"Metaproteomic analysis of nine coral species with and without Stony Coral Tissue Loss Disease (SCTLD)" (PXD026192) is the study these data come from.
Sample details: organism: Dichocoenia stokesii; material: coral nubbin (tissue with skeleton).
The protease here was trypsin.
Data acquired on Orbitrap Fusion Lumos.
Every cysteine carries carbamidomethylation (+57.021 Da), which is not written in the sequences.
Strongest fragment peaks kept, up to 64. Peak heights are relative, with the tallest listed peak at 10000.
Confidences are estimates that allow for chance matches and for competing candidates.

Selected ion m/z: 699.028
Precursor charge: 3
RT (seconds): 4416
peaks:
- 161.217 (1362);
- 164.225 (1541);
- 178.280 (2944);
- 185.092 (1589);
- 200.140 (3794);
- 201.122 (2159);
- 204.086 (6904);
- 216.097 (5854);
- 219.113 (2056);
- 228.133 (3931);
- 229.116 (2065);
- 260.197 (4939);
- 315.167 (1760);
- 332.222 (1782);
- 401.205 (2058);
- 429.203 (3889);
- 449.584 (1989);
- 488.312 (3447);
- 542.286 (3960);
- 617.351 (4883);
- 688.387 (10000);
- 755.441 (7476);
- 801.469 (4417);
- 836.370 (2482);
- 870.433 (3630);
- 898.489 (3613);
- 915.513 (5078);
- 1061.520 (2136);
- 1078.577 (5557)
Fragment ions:
y2	260.197
y4	488.312
y5	617.351
y6	688.387
y7	801.469
y8	915.513
y9	1078.577
b2	216.097
b3	315.167
b4	429.203
b5	542.286
b8	870.433
y8-NH3	898.489
int(NI-CO)	200.140
int(DI-CO)	201.122
int(AF)	219.113
int(NI)	228.133
int(DI)	229.116
Putative peptide: TNVNIEQAFYNLAEDILK, confident
Molecular formula: C94H147N23O31
Matched intensity: 70%
Cleavages seen: 12 of 17
Observed mass: 2094.062 Da
Order taken from the database: T1-N2, E6-A8, D15-I16, L17-K18